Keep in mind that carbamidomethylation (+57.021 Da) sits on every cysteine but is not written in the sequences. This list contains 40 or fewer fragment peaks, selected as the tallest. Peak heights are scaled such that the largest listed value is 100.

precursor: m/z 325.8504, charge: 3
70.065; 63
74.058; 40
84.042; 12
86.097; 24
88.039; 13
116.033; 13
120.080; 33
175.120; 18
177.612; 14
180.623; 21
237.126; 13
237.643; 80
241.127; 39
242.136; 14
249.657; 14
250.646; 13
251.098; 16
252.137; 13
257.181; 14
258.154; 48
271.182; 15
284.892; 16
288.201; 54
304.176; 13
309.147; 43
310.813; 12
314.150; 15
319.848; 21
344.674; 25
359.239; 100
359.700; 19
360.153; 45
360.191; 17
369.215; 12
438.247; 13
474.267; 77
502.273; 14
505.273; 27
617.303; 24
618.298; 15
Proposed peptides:
1. TRPFDAIR [0.99]
Modified residues: none
Molecular formula: C43H70N14O12
Calculated mass: 974.5298 Da
Error: -0.4 ppm
Explained intensity: 57%
Cleavages seen: 5 of 7
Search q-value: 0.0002
Source protein: Phospho-2-dehydro-3-deoxyheptonate aldolase (L484_012737, W9RWI1)
Location: 454-461
Residues whose order the peaks leave open: T1-R2, P3-F4
Assigned peaks: 359.239: y3, 474.267: y4, 70.065: Imm-P, 288.201: y2, 258.154: b2, 360.153: int(PFD), 241.127: b2-NH3, 120.080: Imm-F, 344.674: b6^2, 617.303: b5, 86.097: Imm-L/I, 319.848: parent-H2O^3, 359.700: y6^2, 175.120: y1, 502.273: b4, 88.039: Imm-D

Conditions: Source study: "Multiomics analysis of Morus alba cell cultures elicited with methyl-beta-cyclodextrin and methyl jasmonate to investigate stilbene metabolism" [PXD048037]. Sample species: Morus alba. Sample conditions: material: suspension culture cells; extract: total protein, phenol extraction, tryptic digest; time: 72 h. Proteolysis: trypsin. MS instrument: 6550 iFunnel Q-TOF LC/MS | fragmentation: CID.